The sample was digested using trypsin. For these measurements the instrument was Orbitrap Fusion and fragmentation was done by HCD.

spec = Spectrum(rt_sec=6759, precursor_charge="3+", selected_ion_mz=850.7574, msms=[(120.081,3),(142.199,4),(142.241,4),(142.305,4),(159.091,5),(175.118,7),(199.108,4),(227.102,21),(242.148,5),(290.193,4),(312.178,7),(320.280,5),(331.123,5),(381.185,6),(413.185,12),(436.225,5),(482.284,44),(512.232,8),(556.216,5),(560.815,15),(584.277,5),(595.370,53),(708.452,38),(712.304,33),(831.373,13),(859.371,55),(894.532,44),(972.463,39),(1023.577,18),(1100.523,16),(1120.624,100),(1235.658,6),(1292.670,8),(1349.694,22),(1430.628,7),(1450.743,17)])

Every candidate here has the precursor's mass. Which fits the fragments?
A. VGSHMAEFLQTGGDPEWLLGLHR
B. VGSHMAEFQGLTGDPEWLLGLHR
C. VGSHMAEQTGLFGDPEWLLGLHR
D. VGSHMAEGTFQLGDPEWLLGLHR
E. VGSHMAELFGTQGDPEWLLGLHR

VGSHMAEFLQTGGDPEWLLGLHR, option A. Matched b and y ions per candidate: 20 for A, 16 for B, 15 for C, 15 for D and 16 for E.

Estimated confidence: very high, 99%
Assigned peaks: 120.081 (imm. F), 159.091 (imm. W), 175.118 (y1), 199.108 (int(PE-CO)), 227.102 (int(PE)), 242.148 (int(LQ)), 312.178 (y2), 331.123 (int(TGGD)), 381.185 (b4), 413.185 (int(PEW)), 482.284 (y4), 512.232 (b5), 560.815 (y9(2+)), 595.370 (y5), 708.452 (y6), 712.304 (b7), 859.371 (b8), 894.532 (y7), 972.463 (b9), 1023.577 (y8), 1100.523 (b10), 1120.624 (y9), 1235.658 (y10), 1292.670 (y11), 1349.694 (y12), 1430.628 (b14), 1450.743 (y13)